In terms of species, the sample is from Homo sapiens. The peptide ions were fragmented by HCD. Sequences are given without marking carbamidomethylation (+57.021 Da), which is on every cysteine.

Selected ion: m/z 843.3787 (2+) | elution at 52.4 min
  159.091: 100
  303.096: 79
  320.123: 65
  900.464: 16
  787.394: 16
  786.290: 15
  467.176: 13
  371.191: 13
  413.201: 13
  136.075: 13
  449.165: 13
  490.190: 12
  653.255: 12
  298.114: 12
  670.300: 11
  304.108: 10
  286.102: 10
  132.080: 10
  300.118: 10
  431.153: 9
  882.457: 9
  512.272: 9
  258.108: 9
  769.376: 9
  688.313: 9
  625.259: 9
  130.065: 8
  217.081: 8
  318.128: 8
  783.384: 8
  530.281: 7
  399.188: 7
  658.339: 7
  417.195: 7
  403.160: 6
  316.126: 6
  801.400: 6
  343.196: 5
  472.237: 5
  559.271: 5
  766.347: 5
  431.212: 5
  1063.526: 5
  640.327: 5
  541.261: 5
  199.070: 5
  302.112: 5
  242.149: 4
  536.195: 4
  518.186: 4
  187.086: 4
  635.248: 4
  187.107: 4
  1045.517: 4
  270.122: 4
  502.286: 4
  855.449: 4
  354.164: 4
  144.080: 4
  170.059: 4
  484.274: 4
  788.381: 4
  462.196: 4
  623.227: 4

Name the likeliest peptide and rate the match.
VSETLQEIYSSEWD
How sure: confident, 99%

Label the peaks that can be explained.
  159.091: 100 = imm W
  303.096: 79 = ?
  320.123: 65 = y2
  900.464: 16 = b8
  787.394: 16 = ?
  786.290: 15 = y6
  467.176: 13 = int YSSE
  371.191: 13 = int LQE
  413.201: 13 = ?
  136.075: 13 = imm Y
  449.165: 13 = y3
  490.190: 12 = int SSEW
  653.255: 12 = ?
  298.114: 12 = ?
  670.300: 11 = ?
  304.108: 10 = ?
  286.102: 10 = ?
  132.080: 10 = ?
  300.118: 10 = int SET-H2O
  431.153: 9 = y3-H2O
  882.457: 9 = b8-H2O
  512.272: 9 = b5-H2O
  258.108: 9 = int QE
  769.376: 9 = b7-H2O
  688.313: 9 = ?
  625.259: 9 = ?
  130.065: 8 = ?
  217.081: 8 = int SE
  318.128: 8 = int SET
  783.384: 8 = ?
  530.281: 7 = b5
  399.188: 7 = b4-H2O
  658.339: 7 = b6
  417.195: 7 = b4
  403.160: 6 = int SEW
  316.126: 6 = int EW
  801.400: 6 = ?
  343.196: 5 = int TLQ
  472.237: 5 = int ETLQ
  559.271: 5 = ?
  766.347: 5 = ?
  431.212: 5 = int SETL
  1063.526: 5 = b9
  640.327: 5 = b6-H2O
  541.261: 5 = ?
  199.070: 5 = int SE-H2O
  302.112: 5 = y2-H2O
  242.149: 4 = int LQ
  536.195: 4 = y4
  518.186: 4 = y4-H2O
  187.086: 4 = ?
  635.248: 4 = ?
  187.107: 4 = b2
  1045.517: 4 = b9-H2O
  270.122: 4 = ?
  502.286: 4 = a5
  855.449: 4 = ?
  354.164: 4 = ?
  144.080: 4 = ?
  170.059: 4 = ?
  484.274: 4 = int LQEI
  788.381: 4 = ?
  462.196: 4 = ?
  623.227: 4 = y5

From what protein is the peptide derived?
Bridging integrator 2 (BIN2, Q9UBW5), residues 81 to 94.